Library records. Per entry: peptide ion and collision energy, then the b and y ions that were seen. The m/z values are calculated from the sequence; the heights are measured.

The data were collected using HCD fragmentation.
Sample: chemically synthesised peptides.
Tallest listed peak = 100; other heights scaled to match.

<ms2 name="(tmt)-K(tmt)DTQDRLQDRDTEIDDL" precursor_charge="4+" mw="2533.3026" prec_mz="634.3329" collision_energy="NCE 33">
<moz>132.102 247.129 294.218 351.731 401.568 466.284 520.291 523.798 572.325 610.667 687.364 702.455 705.330 725.059 744.868 763.401 779.933 801.743 916.935 976.458</moz>
<relInt>35 36 13 100 19 7 91 65 15 92 24 6 7 16 22 59 11 68 20 16</relInt>
<ion>"y1" "y2" "b1 2+" "b2 2+" "b6 3+" "b4 2+" "b9 3+" "b5 2+" "b10 3+" "b11 3+" "b13 3+" "b2" "y6" "b14 3+" "y12 2+" "b15 3+" "b9 2+" "b16 3+" "y15 2+" "y8"</ion>
</ms2>

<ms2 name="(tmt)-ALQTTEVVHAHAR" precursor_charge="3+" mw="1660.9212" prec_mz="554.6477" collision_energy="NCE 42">
<moz>175.119 246.156 296.159 301.207 383.215 414.291 454.252 542.350 591.311 643.398 690.379 744.445 789.448 873.488 918.490 972.556 1019.538 1120.586</moz>
<relInt>95 13 51 40 38 67 85 67 100 38 47 25 22 62 20 22 9 13</relInt>
<ion>"y1" "y2" "y5 2+" "b1" "y3" "b2" "y4" "b3" "y5" "b4" "y6" "b5" "y7" "b6" "y8" "b7" "y9" "y10"</ion>
</ms2>

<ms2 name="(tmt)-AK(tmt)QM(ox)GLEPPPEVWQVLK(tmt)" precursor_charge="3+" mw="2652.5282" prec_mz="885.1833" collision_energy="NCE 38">
<moz>301.207 329.736 376.276 393.766 467.283 489.360 495.794 552.336 588.428 614.369 616.857 658.465 662.895 665.384 716.487 786.524 826.958 902.566 934.513 990.581 1001.635 1103.665 1130.677 1227.730 1232.707 1324.783 1421.835</moz>
<relInt>15 9 99 23 8 100 20 14 67 2 24 28 21 16 42 25 1 43 1 5 13 5 5 16 10 11 5</relInt>
<ion>"b1" "b2 2+" "y1" "b3 2+" "b4 2+" "y2" "b5 2+" "b6 2+" "y3" "y8 2+" "b7 2+" "b2" "y9 2+" "b8 2+" "y4" "b3" "b11 2+" "y5" "y14 2+" "b5" "y6" "b6" "y7" "y8" "b7" "y9" "y10"</ion>
</ms2>

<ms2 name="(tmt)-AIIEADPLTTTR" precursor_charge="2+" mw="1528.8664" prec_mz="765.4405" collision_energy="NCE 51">
<moz>175.119 276.167 301.207 377.214 414.291 478.262 527.375 591.346 656.418 688.399 727.455 842.482</moz>
<relInt>34 8 100 9 55 4 25 2 25 32 5 19</relInt>
<ion>"y1" "y2" "b1" "y3" "b2" "y4" "b3" "y5" "b4" "y6" "b5" "b6"</ion>
</ms2>

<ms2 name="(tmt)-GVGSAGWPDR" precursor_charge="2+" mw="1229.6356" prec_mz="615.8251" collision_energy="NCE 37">
<moz>175.119 287.192 386.260 387.199 443.282 530.314 573.278 601.351 630.299 658.372 701.337 788.369 844.451 845.390 944.458 1056.531</moz>
<relInt>100 19 15 19 9 15 2 21 6 72 4 4 38 23 9 34</relInt>
<ion>"y1" "b1" "b2" "y3" "b3" "b4" "y4" "b5" "y5" "b6" "y6" "y7" "b7" "y8" "y9" "b9"</ion>
</ms2>

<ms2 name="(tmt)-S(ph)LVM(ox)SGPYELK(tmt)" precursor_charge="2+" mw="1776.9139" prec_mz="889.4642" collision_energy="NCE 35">
<moz>376.276 397.169 439.763 468.274 489.360 510.253 609.321 618.402 781.466 878.518 935.540 1022.572 1169.607 1268.676 1381.760</moz>
<relInt>100 44 3 2 72 6 22 26 7 39 44 38 5 2 2</relInt>
<ion>"y1" "b1" "y5 2+" "y6 2+" "y2" "b2" "b3" "y3" "y4" "y5" "y6" "y7" "y8" "y9" "y10"</ion>
</ms2>

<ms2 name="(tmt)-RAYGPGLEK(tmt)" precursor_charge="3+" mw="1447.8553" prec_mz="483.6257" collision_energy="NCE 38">
<moz>193.639 229.158 310.690 339.200 376.276 386.271 386.742 387.727 416.237 457.308 472.779 505.318 537.301 618.402 620.372 675.424 677.393 772.477 829.498 831.467 944.552 1073.594</moz>
<relInt>14 7 6 12 70 6 14 10 21 4 9 100 13 24 6 46 13 9 7 11 3 2</relInt>
<ion>"b1 2+" "b2 2+" "b3 2+" "b4 2+" "y1" "b1" "y5 2+" "b5 2+" "b6 2+" "b2" "b7 2+" "y2" "b8 2+" "y3" "b3" "y4" "b4" "y5" "y6" "b6" "b7" "b8"</ion>
</ms2>

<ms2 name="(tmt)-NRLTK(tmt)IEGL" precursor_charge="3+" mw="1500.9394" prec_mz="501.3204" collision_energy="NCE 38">
<moz>132.102 189.123 250.661 318.166 344.213 357.727 431.250 445.281 501.823 536.356 592.898 657.419 685.930 714.446 788.508 889.556 1002.640</moz>
<relInt>50 46 34 6 10 4 6 24 100 10 8 10 8 10 12 10 10</relInt>
<ion>"y1" "y2" "b2 2+" "y3" "b1" "b4 2+" "y4" "y6 2+" "y7 2+" "b5 2+" "b6 2+" "b7 2+" "b8 2+" "b4" "y5" "y6" "y7"</ion>
</ms2>

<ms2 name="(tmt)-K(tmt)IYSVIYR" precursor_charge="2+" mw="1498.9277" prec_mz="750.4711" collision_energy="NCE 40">
<moz>175.119 338.182 451.266 475.807 525.342 550.335 581.884 587.428 637.367 663.415 700.512 800.430 863.576 913.514 950.608 1049.676 1162.760</moz>
<relInt>89 13 9 100 75 7 27 44 9 8 9 13 17 21 39 25 11</relInt>
<ion>"y1" "y2" "y3" "b4 2+" "b5 2+" "y4" "b6 2+" "b1" "y5" "b7 2+" "b2" "y6" "b3" "y7" "b4" "b5" "b6"</ion>
</ms2>

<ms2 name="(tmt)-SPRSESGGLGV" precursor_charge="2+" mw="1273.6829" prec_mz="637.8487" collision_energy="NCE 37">
<moz>118.086 175.108 288.192 317.202 345.213 393.719 402.235 437.235 465.746 479.751 489.267 494.256 550.799 570.356 579.309 786.431 873.463 930.484 958.495 987.506 1100.590 1157.611</moz>
<relInt>21 76 11 49 2 43 2 13 13 1 2 70 76 3 100 3 1 3 27 19 14 5</relInt>
<ion>"y1" "y2" "y3" "b1" "y4" "b5 2+" "y5" "b6 2+" "b7 2+" "y10 2+" "y6" "b8 2+" "b9 2+" "b3" "b10 2+" "b5" "b6" "b7" "y10" "b8" "b9" "b10"</ion>
</ms2>

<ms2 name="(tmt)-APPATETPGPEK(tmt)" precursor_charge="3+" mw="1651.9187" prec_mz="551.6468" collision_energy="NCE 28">
<moz>301.207 301.689 330.200 376.276 378.726 398.260 429.250 505.318 566.350 602.371 659.393 667.398 756.445 796.440 857.493 897.488 1051.562</moz>
<relInt>3 23 5 6 100 1 10 3 12 16 20 9 40 16 1 31 1</relInt>
<ion>"b1" "y3 2+" "y4 2+" "y1" "y5 2+" "b2" "y6 2+" "y2" "b4" "y3" "y4" "b5" "y5" "b6" "y6" "b7" "b9"</ion>
</ms2>